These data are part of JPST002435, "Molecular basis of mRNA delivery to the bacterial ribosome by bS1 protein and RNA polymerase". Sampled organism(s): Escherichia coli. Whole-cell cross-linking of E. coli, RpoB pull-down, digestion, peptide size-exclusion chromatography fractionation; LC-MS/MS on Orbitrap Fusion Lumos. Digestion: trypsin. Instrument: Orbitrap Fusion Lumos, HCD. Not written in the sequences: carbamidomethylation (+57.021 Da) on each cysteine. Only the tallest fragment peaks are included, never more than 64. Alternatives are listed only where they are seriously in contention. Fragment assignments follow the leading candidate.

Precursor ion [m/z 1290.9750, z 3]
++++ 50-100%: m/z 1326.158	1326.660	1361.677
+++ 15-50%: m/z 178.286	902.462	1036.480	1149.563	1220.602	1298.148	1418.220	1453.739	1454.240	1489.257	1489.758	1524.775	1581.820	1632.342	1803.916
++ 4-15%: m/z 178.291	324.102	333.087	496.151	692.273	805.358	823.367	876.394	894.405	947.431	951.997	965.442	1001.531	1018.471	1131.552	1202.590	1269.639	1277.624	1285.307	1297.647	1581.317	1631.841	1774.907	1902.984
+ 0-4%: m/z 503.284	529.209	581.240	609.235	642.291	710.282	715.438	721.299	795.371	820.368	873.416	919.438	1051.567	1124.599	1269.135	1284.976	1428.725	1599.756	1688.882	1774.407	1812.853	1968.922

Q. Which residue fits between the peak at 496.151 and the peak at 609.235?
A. The match is leucine or isoleucine (L/I): gap 113.084, residue mass 113.084.

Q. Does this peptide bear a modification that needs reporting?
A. No modification to report.

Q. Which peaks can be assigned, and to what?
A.
  503.284 y4
  715.438 y6 +LV
  1803.916 y15
  902.462 y15^2
  1902.984 y16 +V
  951.997 y16^2
  1001.531 y17^2 +V
  1124.599 y19^2 +FV
  1269.135 y21^2 +CE
  1297.647 y22^2 +G
  1326.158 y23^2 +G
  1361.677 y24^2 +A
  1418.220 y25^2 +I
  1453.739 y26^2 +A
  1489.257 y27^2 +A
  1524.775 y28^2 +A
  1581.317 y29^2 +L
  1631.841 y30^2 +T
  1774.407 y33^2 +GDL
  324.102 b2 +YC
  496.151 b4 +GD
  609.235 b5 +L
  710.282 b6 +T
  823.367 b7 +L
  894.405 b8 +A
  965.442 b9 +A
  1036.480 b10 +A
  1149.563 b11 +I
  1220.602 b12 +A
  1277.624 b13 +G
  1968.922 b19
  692.273 b6-H2O
  805.358 b7-H2O
  876.394 b8-H2O
  947.431 b9-H2O
  1018.471 b10-H2O
  1131.552 b11-H2O
  1202.590 b12-H2O
  581.240 a5
  795.371 a7
  1284.976 precursor-H2O^3
  1285.307 precursor-NH3^3
  333.087 internal-CGD
  1269.639 y21^2+i
  1298.148 y22^2+i
  1326.660 y23^2+i
  1454.240 y26^2+i
  1489.758 y27^2+i
  1581.820 y29^2+i
  1632.342 y30^2+i
  1774.907 y33^2+i

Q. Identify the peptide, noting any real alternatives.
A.
1. YCGDLTLAAAIAGGCEFVVVPEVEFSREDLVNEIK, probability 99%

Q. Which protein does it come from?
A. ATP-dependent 6-phosphofructokinase isozyme 1 (pfkA, P0A797), residues 173 to 207.